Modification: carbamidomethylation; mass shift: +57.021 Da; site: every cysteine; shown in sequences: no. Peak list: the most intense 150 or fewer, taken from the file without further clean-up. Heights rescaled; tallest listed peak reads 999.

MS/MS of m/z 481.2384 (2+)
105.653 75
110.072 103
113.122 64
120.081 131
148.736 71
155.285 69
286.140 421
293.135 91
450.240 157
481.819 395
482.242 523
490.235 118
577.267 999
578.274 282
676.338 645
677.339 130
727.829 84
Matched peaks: y4 490.24 | y5 577.27 | y6 676.34 | b3 286.14 | y5+i 578.27 | y6+i 677.34
Putative peptide: GDIVSSNNR
Chance of being right: 0.90
Close rivals: n/a
Modified residues: none | Share of listed intensity explained: 60% | Bonds covered: 3 of 8 | Order not fixed by the main ion series: G1-I3, S6-R9

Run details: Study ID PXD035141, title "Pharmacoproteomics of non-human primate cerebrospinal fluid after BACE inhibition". The biological material was derived from Macaca mulatta. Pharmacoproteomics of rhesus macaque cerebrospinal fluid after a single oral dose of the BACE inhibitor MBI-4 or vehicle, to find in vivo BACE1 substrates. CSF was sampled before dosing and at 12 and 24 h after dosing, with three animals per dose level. Recorded for this sample: material: cerebrospinal fluid. The digestion used trypsin. Run on Q Exactive, fragmented with HCD.